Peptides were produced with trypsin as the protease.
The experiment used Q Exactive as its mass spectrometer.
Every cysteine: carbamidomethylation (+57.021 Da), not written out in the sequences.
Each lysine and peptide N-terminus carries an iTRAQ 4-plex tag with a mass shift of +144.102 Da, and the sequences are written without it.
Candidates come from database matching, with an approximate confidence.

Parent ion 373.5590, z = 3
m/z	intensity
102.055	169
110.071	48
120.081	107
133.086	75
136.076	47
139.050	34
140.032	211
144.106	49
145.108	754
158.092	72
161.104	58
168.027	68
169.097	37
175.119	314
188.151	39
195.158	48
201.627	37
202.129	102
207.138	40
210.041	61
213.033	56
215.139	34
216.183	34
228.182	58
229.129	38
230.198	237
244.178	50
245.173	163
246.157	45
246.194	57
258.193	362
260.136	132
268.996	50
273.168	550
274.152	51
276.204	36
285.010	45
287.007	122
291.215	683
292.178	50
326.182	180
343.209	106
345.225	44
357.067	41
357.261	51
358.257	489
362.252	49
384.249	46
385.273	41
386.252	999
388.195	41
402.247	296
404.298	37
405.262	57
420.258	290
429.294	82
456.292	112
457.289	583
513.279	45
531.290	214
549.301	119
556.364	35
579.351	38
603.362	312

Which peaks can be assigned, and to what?
y1 +K 291.215; y2 +E 420.258; y3 +E 549.301; b1 +G 202.129; b2 +A 273.168; b3 +L 386.252; b4 +A 457.289; y2-18 402.247; y2-18^2 201.627; y3-18 531.290; a2 245.173; a3 358.257; a4 429.294; imm E 102.055; intact tag 145.108

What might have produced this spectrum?
GALALEEK
Probability correct: 0.99

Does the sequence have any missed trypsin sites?
Missed sites: 0.

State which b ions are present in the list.
b1, b2, b3 and b4.

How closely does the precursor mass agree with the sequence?
The calculated value is m/z 373.5602, and the resulting error is -3.1 ppm.